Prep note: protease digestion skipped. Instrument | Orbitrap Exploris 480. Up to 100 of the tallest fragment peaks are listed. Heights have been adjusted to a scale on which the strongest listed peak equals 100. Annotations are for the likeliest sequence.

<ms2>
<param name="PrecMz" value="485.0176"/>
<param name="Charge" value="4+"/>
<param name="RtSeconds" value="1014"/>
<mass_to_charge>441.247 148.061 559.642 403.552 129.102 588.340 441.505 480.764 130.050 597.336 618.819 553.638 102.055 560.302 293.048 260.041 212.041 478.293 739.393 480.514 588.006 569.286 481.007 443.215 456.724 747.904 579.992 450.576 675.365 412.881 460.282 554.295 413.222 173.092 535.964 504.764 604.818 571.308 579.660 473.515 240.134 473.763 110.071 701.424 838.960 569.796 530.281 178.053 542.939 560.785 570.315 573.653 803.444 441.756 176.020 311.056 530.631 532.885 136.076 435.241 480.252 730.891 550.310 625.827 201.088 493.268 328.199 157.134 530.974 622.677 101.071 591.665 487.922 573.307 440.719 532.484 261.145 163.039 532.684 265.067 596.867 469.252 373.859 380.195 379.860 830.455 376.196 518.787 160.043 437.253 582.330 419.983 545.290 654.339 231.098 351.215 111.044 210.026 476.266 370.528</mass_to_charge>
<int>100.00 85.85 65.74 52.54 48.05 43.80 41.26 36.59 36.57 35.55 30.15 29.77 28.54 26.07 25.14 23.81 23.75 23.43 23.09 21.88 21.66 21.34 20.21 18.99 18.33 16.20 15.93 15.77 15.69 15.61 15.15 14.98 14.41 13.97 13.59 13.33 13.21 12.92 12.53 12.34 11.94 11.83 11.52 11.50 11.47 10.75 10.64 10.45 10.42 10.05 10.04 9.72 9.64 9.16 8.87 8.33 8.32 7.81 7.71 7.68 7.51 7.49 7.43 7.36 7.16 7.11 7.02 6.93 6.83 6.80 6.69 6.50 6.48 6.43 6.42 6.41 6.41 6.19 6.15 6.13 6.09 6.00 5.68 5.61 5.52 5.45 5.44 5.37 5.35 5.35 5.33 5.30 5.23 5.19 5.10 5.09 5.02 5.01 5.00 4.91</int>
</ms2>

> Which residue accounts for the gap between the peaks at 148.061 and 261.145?
It works out to 113.084, which fits leucine or isoleucine (L/I) (residue mass 113.084).

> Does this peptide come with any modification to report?
No modifications to list.

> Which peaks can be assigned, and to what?
148.061 = y1 | 261.145 = y2 | 460.282 = y4 | 588.340 = y5 | 701.424 = y6 | 351.215 = y6^2 | 579.660 = y14^3 | 622.677 = y15^3 | 201.088 = b2 | 376.196 = b6^2 | 440.719 = b7^2 | 504.764 = b8^2 | 569.286 = b9^2 | 379.860 = b9^3 | 618.819 = b10^2 | 412.881 = b10^3 | 675.365 = b11^2 | 450.576 = b11^3 | 739.393 = b12^2 | 493.268 = b12^3 | 803.444 = b13^2 | 535.964 = b13^3 | 838.960 = b14^2 | 559.642 = b14^3 | 597.336 = b15^3 | 130.050 = y1-18 | 571.308 = y5-17 | 730.891 = b12-17^2 | 830.455 = b14-17^2 | 173.092 = a2 | 480.514 = prec-18^4 | 480.764 = prec-17^4 | 328.199 = QKA internal | 101.071 = imm(Q) | 102.055 = imm(E) | 110.071 = imm(H) | 380.195 = b9^3 isotope | 579.992 = y14^3 isotope

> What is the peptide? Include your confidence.
AEKREHEKEVLQKAIE
Probability: 99%

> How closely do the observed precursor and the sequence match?
The computed m/z is 485.0167; the error is therefore +1.8 ppm.

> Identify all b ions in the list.
b2, b6, b7, b8, b9, b10, b11, b12, b13, b14 and b15.

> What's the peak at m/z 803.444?
m/z 803.444 is b13^2: the first 13 residues (AEKREHEKEVLQK), charge 2+.

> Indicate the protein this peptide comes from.
Stathmin (STMN1, P16949), residues 73 to 88.